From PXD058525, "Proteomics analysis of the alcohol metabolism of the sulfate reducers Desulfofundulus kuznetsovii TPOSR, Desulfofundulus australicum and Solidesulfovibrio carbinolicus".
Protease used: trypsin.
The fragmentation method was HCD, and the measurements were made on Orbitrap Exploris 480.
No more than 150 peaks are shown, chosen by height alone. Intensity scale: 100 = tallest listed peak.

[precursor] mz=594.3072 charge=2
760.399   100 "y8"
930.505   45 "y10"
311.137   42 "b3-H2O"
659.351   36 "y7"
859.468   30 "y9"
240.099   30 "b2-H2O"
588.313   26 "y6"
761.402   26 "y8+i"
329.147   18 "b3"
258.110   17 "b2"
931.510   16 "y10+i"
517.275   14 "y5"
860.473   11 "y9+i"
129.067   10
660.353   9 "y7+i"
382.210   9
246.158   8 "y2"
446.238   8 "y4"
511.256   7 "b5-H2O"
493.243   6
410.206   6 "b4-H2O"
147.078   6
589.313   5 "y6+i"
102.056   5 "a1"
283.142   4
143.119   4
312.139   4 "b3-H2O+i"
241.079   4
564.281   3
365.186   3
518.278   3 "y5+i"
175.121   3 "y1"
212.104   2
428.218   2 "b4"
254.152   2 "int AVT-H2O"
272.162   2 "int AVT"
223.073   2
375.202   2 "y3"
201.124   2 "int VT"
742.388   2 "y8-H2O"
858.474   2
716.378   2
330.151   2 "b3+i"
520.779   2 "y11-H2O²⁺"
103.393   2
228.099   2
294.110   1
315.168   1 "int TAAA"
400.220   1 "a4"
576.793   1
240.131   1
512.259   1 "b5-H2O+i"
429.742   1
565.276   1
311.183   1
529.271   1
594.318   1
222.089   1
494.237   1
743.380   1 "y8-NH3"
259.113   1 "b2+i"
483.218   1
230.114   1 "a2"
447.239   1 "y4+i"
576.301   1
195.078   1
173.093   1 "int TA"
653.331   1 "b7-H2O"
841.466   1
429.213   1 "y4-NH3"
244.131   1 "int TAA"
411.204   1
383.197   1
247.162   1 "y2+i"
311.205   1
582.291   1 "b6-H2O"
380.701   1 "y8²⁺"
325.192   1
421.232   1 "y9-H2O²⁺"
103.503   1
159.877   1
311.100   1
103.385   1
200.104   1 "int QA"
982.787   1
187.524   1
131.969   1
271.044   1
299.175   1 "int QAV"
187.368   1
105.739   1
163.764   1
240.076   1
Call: EQAVTAAAAEAR
Confidence in the match: 99%
Calculated mass: 1186.5942 Da; Precursor mass error: +4.7 ppm; Matched intensity: 85%; Source protein: ATP synthase subunit b (atpF, A0A4P6HP38); Residues: 135-146; Observed mass: 1186.600 Da; Residues whose order the peaks leave open: E1-Q2